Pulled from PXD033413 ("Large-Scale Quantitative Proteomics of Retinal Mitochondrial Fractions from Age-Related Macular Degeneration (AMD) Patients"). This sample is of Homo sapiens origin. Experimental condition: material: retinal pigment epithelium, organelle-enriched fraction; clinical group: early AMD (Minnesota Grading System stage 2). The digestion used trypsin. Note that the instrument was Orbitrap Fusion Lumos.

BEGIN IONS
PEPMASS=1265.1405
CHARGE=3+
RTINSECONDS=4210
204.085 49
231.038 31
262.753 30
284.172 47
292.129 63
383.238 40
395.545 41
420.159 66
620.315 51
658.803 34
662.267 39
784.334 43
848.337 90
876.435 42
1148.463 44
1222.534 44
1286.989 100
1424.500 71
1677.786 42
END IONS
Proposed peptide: C(+39.99)IYQNWVC(+57.02)DGEDDC(+57.02)KDNGDEDGC(+57.02)ESGPHDVHK - tentative
Observed mass: 3792.400 Da
Peaks accounted for: 284.172 -> y2 | 383.238 -> y3 | 876.435 -> y8 | 1222.534 -> y11 | 420.159 -> b3 | 662.267 -> b5 | 848.337 -> b6 | 1148.463 -> y10-NH3 | 292.129 -> int(YQ)